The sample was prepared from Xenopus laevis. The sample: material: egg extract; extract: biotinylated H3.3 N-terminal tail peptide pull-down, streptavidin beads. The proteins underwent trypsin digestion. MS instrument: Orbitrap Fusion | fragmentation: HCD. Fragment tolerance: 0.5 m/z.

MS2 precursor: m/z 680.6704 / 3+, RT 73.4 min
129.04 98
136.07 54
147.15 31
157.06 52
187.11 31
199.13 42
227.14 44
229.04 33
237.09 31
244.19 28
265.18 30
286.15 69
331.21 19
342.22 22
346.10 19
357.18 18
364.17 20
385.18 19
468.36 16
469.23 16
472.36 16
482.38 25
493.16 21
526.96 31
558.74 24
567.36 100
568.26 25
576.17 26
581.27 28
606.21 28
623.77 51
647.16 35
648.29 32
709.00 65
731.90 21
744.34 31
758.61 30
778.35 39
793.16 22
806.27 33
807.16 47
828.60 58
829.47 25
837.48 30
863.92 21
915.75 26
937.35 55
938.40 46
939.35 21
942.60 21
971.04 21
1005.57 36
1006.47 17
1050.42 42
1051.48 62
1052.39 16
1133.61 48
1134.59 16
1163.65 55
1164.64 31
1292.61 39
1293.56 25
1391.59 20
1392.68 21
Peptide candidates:
  VGEVTYVELLMDDEGKSR | 99%
Modified residues: none | Chemical formula: C87H142N22O32S | Theoretical neutral mass: 2038.9881 Da | Explained intensity: 40% | Bonds covered: 13 of 17 | Measured neutral mass: 2038.989 Da
Peak assignments:
- y5, 576.17
- y6²⁺, 346.10
- y7, 806.27
- y8, 937.35
- y9, 1050.42
- y10, 1163.65
- y11, 1292.61
- y11²⁺, 647.16
- y12, 1391.59
- y13²⁺, 778.35
- y14²⁺, 828.60
- y16²⁺, 942.60
- y17²⁺, 971.04
- b2, 157.06
- b3, 286.15
- b4, 385.18
- a2, 129.04
- a4, 357.18
- y8²⁺ or b5-NH3, 469.23
- imm(Y), 136.07
- y10 13C, 1164.64
- y11 13C, 1293.56
- y12 13C, 1392.68